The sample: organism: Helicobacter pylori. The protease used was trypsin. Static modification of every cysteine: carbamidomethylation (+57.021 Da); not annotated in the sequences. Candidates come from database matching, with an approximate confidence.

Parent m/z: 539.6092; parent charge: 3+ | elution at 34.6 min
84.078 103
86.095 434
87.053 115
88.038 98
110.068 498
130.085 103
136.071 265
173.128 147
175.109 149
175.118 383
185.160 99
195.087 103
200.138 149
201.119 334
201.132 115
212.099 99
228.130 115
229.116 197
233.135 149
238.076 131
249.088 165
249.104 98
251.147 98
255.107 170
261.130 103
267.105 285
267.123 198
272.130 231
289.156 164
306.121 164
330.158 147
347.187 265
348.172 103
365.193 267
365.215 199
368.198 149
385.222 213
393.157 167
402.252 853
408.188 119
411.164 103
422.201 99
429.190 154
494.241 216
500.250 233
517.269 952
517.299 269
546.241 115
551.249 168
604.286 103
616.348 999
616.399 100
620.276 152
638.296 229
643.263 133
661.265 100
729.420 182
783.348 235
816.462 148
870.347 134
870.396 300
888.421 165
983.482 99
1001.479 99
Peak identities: y1 +R (175.118) | y2 +N (289.156) | y3 +L (402.252) | y4 +D (517.269) | y5 +V (616.348) | y6 +L (729.420) | y6++ (365.215) | y7 +S (816.462) | b2 +NI (228.130) | b3 +H (365.193) | b4 +E (494.241) | b5 +G (551.249) | b6 +S (638.296) | b9 +YSL (1001.479) | y2-NH3 (272.130) | y3-NH3 (385.222) | y4-NH3 (500.250) | b3-H2O (347.187) | b3-NH3 (348.172) | b5-H2O++ (267.123) | b6-H2O (620.276) | b7-H2O (783.348) | b8-H2O (870.396) | b9-H2O (983.482) | a1 (87.053) | a2 (200.138) | int. SL-CO (173.128) | int. SL (201.119) | int. DL (229.116) | int. IH (251.147) | int. HE (267.105) | int. HEGS (411.164) | imm L/I (86.095) | imm D (88.038)
Sequence: NIHEGSYSLVDLNR (almost certain)
Theoretical neutral mass: 1615.7954 Da
Precursor mass error: +6.4 ppm
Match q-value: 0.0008
From protein: Aspartyl/glutamyl-tRNA(Asn/Gln) amidotransferase subunit B (gatB, O25372)
Protein positions: 130-143
Organism: Helicobacter pylori
Neutral mass: 1615.806 Da
Residues whose order the peaks leave open: N1-I2